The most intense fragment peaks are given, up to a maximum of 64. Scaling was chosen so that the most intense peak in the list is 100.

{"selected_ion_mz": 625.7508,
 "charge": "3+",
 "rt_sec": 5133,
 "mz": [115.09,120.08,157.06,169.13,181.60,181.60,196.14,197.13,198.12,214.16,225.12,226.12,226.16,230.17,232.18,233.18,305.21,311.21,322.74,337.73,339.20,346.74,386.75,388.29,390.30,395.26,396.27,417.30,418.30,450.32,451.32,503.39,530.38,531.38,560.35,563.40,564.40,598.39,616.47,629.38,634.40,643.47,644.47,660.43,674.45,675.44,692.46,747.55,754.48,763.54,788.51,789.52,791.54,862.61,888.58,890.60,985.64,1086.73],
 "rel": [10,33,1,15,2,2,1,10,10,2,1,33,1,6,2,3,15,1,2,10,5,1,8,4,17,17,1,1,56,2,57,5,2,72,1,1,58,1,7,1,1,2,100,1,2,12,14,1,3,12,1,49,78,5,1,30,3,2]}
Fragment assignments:
y(1) +K(+304.21) 451.32
y(1)(2+) 226.16
y(2) +L 564.40
y(3) +Q 692.46
y(3)(2+) 346.74
y(4) +P 789.52
y(4)(2+) 395.26
y(5) +V 888.58
y(6) +P 985.64
b(1) +(+304.21)-I 418.30
b(2) +I 531.38
b(3) +I 644.47
b(4) +F 791.54
b(5) +V 890.60
b(7) +PV 1086.73
y(3)-H2O 674.45
y(3)-NH3 675.44
y(4)-NH3(2+) 386.75
a(1) 390.30
a(2) 503.39
a(3) 616.47
a(4) 763.54
a(5) 862.61
internal-VP-CO 169.13
internal-VP 197.13
internal-PQ-CO 198.12
internal-PQ 226.12
internal-PQL 339.20
immonium F 120.08
whole tag 305.21
Putative IDs:
  (+304.21)-IIIFVPVPQLK(+304.21) [very high]
Molecular formula: C80[13C]14H157N15[15N]4O19 | Mass error: +2.7 ppm | Share of listed intensity explained: 91% | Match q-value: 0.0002 | Protein: Small ribosomal subunit protein eS7 (Rps7, P62082) | Precursor neutral mass: 1874.231 Da

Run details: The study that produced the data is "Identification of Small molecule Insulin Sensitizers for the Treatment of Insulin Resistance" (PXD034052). Sample: Mus musculus. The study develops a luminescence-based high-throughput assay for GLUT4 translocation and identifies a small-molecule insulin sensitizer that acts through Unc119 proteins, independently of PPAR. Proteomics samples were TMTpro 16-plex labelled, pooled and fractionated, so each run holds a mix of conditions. Conditions of this sample: multiplex: pooled TMTpro-16plex channels of mixed experimental conditions. Digestion protease: trypsin. Fragmentation by HCD; spectra measured on Orbitrap Eclipse.